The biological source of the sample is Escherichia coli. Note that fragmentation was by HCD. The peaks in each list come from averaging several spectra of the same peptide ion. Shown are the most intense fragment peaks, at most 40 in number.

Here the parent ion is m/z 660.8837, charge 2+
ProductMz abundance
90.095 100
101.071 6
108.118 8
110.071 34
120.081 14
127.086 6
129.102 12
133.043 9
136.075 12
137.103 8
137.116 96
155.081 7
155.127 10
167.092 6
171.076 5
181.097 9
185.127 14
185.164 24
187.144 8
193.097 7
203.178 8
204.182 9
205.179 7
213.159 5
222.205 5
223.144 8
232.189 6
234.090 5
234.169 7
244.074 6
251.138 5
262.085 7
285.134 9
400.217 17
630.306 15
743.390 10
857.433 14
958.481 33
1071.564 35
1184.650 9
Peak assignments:
185.127  y1
222.205  a2
232.189  b2-H2O
400.217  y4
630.306  y6
743.390  y7
857.433  y8
958.481  y9
1071.564  y10
1184.650  y11
First choice: K(+8)IITNLTEGASR(+10) (0.99)
Calculated monoisotopic mass: 1319.7528 Da
Bond coverage: 8 of 11
From protein: Signal recognition particle receptor FtsY (ftsY, P10121)
Residues: 247-258
Protein's organism: Escherichia coli